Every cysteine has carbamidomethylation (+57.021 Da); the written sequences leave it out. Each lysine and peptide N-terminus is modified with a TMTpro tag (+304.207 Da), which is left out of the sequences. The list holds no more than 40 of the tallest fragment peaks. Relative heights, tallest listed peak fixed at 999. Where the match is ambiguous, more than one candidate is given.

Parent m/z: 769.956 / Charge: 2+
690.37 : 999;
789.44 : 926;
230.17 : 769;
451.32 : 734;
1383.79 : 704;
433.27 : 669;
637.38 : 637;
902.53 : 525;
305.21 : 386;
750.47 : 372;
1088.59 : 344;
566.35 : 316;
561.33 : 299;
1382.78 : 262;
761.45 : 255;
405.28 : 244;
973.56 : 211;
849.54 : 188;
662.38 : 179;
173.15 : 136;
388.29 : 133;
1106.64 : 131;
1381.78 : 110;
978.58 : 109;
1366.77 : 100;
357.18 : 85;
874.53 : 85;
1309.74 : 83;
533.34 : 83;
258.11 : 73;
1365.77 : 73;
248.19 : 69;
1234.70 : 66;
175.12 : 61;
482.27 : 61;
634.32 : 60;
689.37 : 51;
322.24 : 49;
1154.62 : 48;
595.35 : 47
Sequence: QQEVIADK, probability 0.99
Elemental formula: C55[13C]14H117N13[15N]4O21
Calculated monoisotopic mass: 1537.8961 Da
Share of listed intensity explained: 73%
Backbone bonds with an ion: 7 of 7
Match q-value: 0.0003
Measured neutral mass: 1537.897 Da
Residues the ladder does not order: none
Annotated peaks: int(QE) = 258.11; tag ion = 305.21; int(QEV) = 357.18; a1 = 405.28; b1 = 433.27; y1 = 451.32; a2 = 533.34; b2 = 561.33; y2 = 566.35; y3 = 637.38; a3 = 662.38; b3 = 690.37; y4 = 750.47; parent-NH3++ = 761.45; b4 = 789.44; y5 = 849.54; a5 = 874.53; b5 = 902.53; b6 = 973.56; y6 = 978.58; b7 = 1088.59; y7 = 1106.64

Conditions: Derived from Homo sapiens. Digestion was done with trypsin. The fragmentation method was HCD, and the measurements were made on Orbitrap Exploris 480.